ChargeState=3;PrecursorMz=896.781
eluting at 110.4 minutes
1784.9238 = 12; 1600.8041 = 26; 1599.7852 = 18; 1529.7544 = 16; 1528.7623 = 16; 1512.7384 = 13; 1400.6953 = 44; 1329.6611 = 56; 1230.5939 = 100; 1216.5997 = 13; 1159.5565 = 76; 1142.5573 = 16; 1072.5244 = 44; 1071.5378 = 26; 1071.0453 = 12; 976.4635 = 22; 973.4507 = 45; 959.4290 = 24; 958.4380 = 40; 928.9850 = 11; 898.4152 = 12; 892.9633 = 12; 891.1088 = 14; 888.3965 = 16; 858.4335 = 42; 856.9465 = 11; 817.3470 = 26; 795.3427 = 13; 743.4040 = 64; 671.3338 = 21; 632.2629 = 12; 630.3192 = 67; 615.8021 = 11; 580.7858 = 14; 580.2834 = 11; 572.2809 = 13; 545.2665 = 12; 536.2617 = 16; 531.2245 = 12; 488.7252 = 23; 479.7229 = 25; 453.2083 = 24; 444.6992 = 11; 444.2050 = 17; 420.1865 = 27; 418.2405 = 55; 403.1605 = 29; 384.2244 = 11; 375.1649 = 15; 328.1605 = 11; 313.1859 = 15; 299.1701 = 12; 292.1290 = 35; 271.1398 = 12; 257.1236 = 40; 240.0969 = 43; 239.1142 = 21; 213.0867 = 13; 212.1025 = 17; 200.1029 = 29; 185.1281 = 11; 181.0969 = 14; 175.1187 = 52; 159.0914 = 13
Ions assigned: 175.1187 = y1 | 418.2405 = y3 | 630.3192 = y5 | 743.4040 = y6 | 858.4335 = y7 | 973.4507 = y8 | 1072.5244 = y9 | 1159.5565 = y10 | 580.2834 = y10²⁺ | 1230.5939 = y11 | 615.8021 = y11²⁺ | 1329.6611 = y12 | 1400.6953 = y13 | 1528.7623 = y14 | 1599.7852 = y15 | 856.9465 = y16²⁺ | 1071.0453 = y21²⁺ | 1216.5997 = y23²⁺ | 257.1236 = b2 | 420.1865 = b3 | 1529.7544 = b15 | 239.1142 = b2-H2O | 240.0969 = b2-NH3 | 403.1605 = b3-NH3 | 531.2245 = b4-NH3 | 632.2629 = b5-NH3 | 817.3470 = b7-NH3 | 958.4380 = b9-H2O | 959.4290 = b9-NH3 | 1142.5573 = b11-H2O | 1512.7384 = b15-NH3 | 891.1088 = precursor-NH3³⁺ | 185.1281 = int. AL | 200.1029 = int. AQ | 213.0867 = int. PD | 271.1398 = int. AQA | 292.1290 = int. QY | 299.1701 = int. QAV | 313.1859 = int. LAQ | 328.1605 = int. NAAA | 384.2244 = int. ALAQ | 580.7858 = y10²⁺ isotope | 1071.5378 = y21²⁺ isotope
Call: QQYQTNAAALAQAVASVDDLPDKDR - 0.99
Formula: C113H182N34O42
Explained intensity: 79%
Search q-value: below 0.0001
Order taken from the database: T5-A9, P21-D22, K23-D24

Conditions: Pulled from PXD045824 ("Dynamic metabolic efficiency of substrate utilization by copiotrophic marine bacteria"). The study's record names Alteromonas macleodii and Ruegeria pomeroyi DSS-3. Sample conditions: strain: DSS-3; material: cells; medium: acetate. The peptides come from proteins digested with trypsin. Mass spectrometer used: Orbitrap Fusion.